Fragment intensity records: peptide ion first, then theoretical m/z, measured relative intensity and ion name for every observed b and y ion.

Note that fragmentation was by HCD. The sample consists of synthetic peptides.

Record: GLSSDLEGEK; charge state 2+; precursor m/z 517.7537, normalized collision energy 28
147.113; I=3 "y1"
171.113; I=36 "b2"
258.145; I=7 "b3"
333.177; I=10 "y3"
432.701; I=8 "y8^2"
462.219; I=6 "y4"
489.243; I=1 "y9^2"
575.304; I=9 "y5"
690.330; I=16 "y6"
777.362; I=23 "y7"
864.395; I=100 "y8"

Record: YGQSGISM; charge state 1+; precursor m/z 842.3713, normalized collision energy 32
150.058; I=8 "y1"
221.092; I=36 "b2"
237.090; I=65 "y2"
349.151; I=100 "b3"
350.174; I=5 "y3"
436.183; I=25 "b4"
493.204; I=54 "b5"
494.228; I=11 "y5"
606.288; I=32 "b6"
693.320; I=14 "b7"

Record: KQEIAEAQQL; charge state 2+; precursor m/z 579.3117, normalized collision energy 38
132.102; I=36 "y1"
257.161; I=20 "b2"
260.160; I=26 "y2"
285.666; I=6 "b5^2"
350.187; I=12 "b6^2"
385.706; I=5 "b7^2"
386.203; I=31 "b3"
499.287; I=38 "b4"
513.764; I=1 "b9^2"
570.325; I=58 "b5"
699.367; I=100 "b6"
770.404; I=44 "b7"
898.463; I=17 "b8"
1026.521; I=2 "b9"

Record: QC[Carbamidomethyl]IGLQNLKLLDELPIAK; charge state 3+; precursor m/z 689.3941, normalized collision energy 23
289.096; I=17 "b2"
428.287; I=11 "y4"
541.371; I=6 "y5"
570.355; I=11 "y10^2"
584.829; I=6 "b10^2"
670.413; I=17 "y6"
747.948; I=39 "y13^2"
785.440; I=39 "y7"
804.490; I=11 "y14^2"
833.001; I=100 "y15^2"
889.543; I=44 "y16^2"
898.524; I=17 "y8"
1011.608; I=11 "y9"

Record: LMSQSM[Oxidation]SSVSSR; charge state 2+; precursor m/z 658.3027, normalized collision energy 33
175.119; I=11 "y1"
245.132; I=53 "b2"
262.151; I=14 "y2"
332.164; I=15 "b3"
349.183; I=54 "y3"
428.695; I=4 "y8^2"
448.251; I=18 "y4"
460.222; I=4 "b4"
492.724; I=9 "y9^2"
535.283; I=28 "y5"
536.240; I=16 "y10^2"
547.254; I=3 "b5"
601.761; I=10 "y11^2"
622.315; I=69 "y6"
769.351; I=34 "y7"
781.322; I=2 "b7"
856.383; I=100 "y8"
967.422; I=8 "b9"
984.441; I=18 "y9"
1054.454; I=11 "b10"
1071.474; I=92 "y10"
1202.514; I=7 "y11"

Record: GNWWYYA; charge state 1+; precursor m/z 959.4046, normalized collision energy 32
172.072; I=10 "b2"
253.118; I=12 "y2"
358.151; I=100 "b3"
416.182; I=2 "y3"
544.230; I=15 "b4"
707.294; I=7 "b5"
870.357; I=1 "b6"

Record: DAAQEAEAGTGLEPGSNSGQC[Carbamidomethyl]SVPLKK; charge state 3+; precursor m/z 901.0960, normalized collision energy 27
147.113; I=3 "y1"
187.071; I=43 "b2"
258.108; I=50 "b3"
275.208; I=5 "y2"
386.167; I=23 "b4"
485.345; I=61 "y4"
508.781; I=2 "y9^2"
515.210; I=31 "b5"
552.298; I=2 "y10^2"
584.413; I=3 "y5"
586.247; I=19 "b6"
609.319; I=2 "y11^2"
652.835; I=2 "y12^2"
671.445; I=4 "y6"
681.346; I=2 "y13^2"
715.289; I=15 "b7"
729.872; I=100 "y14^2"
786.326; I=13 "b8"
794.393; I=13 "y15^2"
831.476; I=4 "y7"
843.348; I=3 "b9"
850.935; I=5 "y16^2"
879.446; I=28 "y17^2"
929.970; I=21 "y18^2"
944.396; I=4 "b10"
958.481; I=69 "y19^2"
993.999; I=58 "y20^2"
1016.556; I=4 "y9"
1058.521; I=44 "y21^2"
1094.039; I=62 "y22^2"
1114.501; I=2 "b12"
1158.560; I=47 "y23^2"
1217.631; I=3 "y11"
1222.590; I=8 "y24^2"
1243.544; I=4 "b13"
1258.108; I=3 "y25^2"
1304.663; I=2 "y12"
1361.684; I=2 "y13"
1458.737; I=40 "y14"
1587.780; I=6 "y15"
1757.885; I=1 "y17"

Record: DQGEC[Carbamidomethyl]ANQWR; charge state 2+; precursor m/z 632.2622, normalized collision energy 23
175.119; I=14 "y1"
244.093; I=64 "b2"
301.114; I=14 "b3"
361.198; I=26 "y2"
417.687; I=5 "y6^2"
430.157; I=21 "b4"
489.257; I=14 "y3"
510.719; I=10 "y8^2"
574.749; I=10 "y9^2"
590.188; I=7 "b5"
603.300; I=26 "y4"
661.225; I=7 "b6"
674.337; I=24 "y5"
775.268; I=5 "b7"
834.368; I=60 "y6"
903.326; I=7 "b8"
963.410; I=12 "y7"
1020.432; I=100 "y8"
1089.405; I=5 "b9"

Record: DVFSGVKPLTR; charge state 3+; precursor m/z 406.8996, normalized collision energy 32
175.119; I=19 "y1"
215.103; I=10 "b2"
243.655; I=3 "y4^2"
276.167; I=4 "y2"
307.703; I=8 "y5^2"
357.237; I=2 "y6^2"
385.748; I=11 "y7^2"
389.251; I=6 "y3"
429.264; I=41 "y8^2"
486.303; I=100 "y4"
502.798; I=28 "y9^2"
614.398; I=38 "y5"
713.467; I=6 "y6"
770.488; I=20 "y7"
857.520; I=13 "y8"

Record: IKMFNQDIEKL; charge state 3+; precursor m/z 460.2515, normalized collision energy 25
132.102; I=36 "y1"
242.186; I=24 "b2"
251.665; I=6 "y4^2"
260.197; I=49 "y2"
317.673; I=16 "b5^2"
373.227; I=10 "b3"
381.702; I=10 "b6^2"
389.239; I=60 "y3"
430.230; I=8 "y7^2"
439.215; I=19 "b7^2"
502.324; I=63 "y4"
503.764; I=4 "y8^2"
520.295; I=12 "b4"
560.279; I=4 "b9^2"
569.284; I=13 "y9^2"
617.350; I=99 "y5"
624.326; I=9 "b10^2"
633.332; I=100 "y10^2"
634.338; I=35 "b5"
745.409; I=15 "y6"
762.397; I=5 "b6"
859.452; I=10 "y7"
877.424; I=28 "b7"
990.508; I=4 "b8"
1119.550; I=3 "b9"
1137.561; I=4 "y9"

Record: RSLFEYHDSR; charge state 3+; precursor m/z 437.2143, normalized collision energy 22
257.622; I=50 "y4^2"
262.151; I=50 "y2"
339.154; I=100 "y5^2"
377.178; I=50 "y3"
514.237; I=50 "y4"
524.746; I=75 "b8^2"
633.336; I=100 "b5"
796.399; I=25 "b6"

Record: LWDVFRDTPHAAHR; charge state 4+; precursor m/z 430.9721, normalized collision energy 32
175.119; I=50 "y1"
192.111; I=1 "y3^2"
227.630; I=2 "y4^2"
296.159; I=23 "y5^2"
300.171; I=6 "b2"
312.178; I=11 "y2"
344.686; I=17 "y6^2"
354.185; I=1 "y9^3"
383.215; I=37 "y3"
395.209; I=8 "y7^2"
403.207; I=3 "y10^3"
415.198; I=1 "b3"
436.230; I=21 "y11^3"
454.252; I=100 "y4"
474.573; I=47 "y12^3"
517.259; I=3 "b8^2"
530.773; I=3 "y9^2"
536.599; I=33 "y13^3"
591.311; I=37 "y5"
604.308; I=20 "y10^2"
634.315; I=7 "b10^2"
653.842; I=33 "y11^2"
688.364; I=13 "y6"
705.352; I=1 "b12^2"
711.355; I=60 "y12^2"
789.411; I=4 "y7"
1033.510; I=1 "b8"

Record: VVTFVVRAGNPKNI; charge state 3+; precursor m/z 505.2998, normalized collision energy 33
132.102; I=10 "y1"
199.144; I=89 "b2"
246.145; I=32 "y2"
300.192; I=13 "b3"
374.240; I=5 "y3"
401.253; I=4 "b7^2"
447.260; I=5 "b4"
471.293; I=34 "y4"
484.785; I=13 "y9^2"
534.320; I=32 "y10^2"
585.336; I=8 "y5"
607.854; I=29 "y11^2"
642.357; I=12 "y6"
658.378; I=100 "y12^2"
707.912; I=18 "y13^2"
713.394; I=3 "y7"
869.495; I=9 "y8"
968.564; I=14 "y9"
1067.632; I=13 "y10"
1214.700; I=2 "y11"

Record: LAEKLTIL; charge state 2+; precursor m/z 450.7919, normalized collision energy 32
132.102; I=100 "y1"
185.128; I=44 "b2"
245.186; I=15 "y2"
314.171; I=10 "b3"
442.266; I=36 "b4"
555.350; I=23 "b5"
587.413; I=12 "y5"
656.398; I=87 "b6"
716.455; I=26 "y6"
769.482; I=19 "b7"
787.492; I=27 "y7"